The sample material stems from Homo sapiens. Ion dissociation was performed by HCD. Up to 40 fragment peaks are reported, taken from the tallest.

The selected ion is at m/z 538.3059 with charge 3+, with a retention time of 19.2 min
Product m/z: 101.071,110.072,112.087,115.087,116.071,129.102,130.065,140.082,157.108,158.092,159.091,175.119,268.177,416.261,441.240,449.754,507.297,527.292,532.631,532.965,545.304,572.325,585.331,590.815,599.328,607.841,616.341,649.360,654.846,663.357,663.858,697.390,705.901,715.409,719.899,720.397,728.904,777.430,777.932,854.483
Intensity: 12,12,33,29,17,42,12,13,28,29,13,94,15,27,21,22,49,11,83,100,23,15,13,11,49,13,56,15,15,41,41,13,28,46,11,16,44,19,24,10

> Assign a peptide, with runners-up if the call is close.
(+43.01)-LKWEAARVAEQLR
Assignment confidence: 90%

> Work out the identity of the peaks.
[(101.071, "Imm-Q"), (112.087, "Imm-R-NH3"), (129.102, "a1"), (157.108, "y1-H2O"), (158.092, "y1-NH3"), (159.091, "Imm-W"), (175.119, "y1"), (416.261, "y3"), (507.297, "y9^2+"), (527.292, "y4-H2O"), (532.631, "precursor-NH3^3+"), (532.965, "precursor-NH3^3+ iso1"), (545.304, "y4"), (590.815, "b10-NH3^2+"), (599.328, "b10^2+"), (616.341, "y5"), (663.357, "b11^2+"), (663.858, "b11^2+ iso1"), (715.409, "y6"), (719.899, "b12^2+"), (720.397, "y12-NH3^2+"), (728.904, "y12^2+"), (854.483, "y7-NH3")]

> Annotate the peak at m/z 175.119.
Identity of m/z 175.119: y1 - the last residue (R), charge 1+.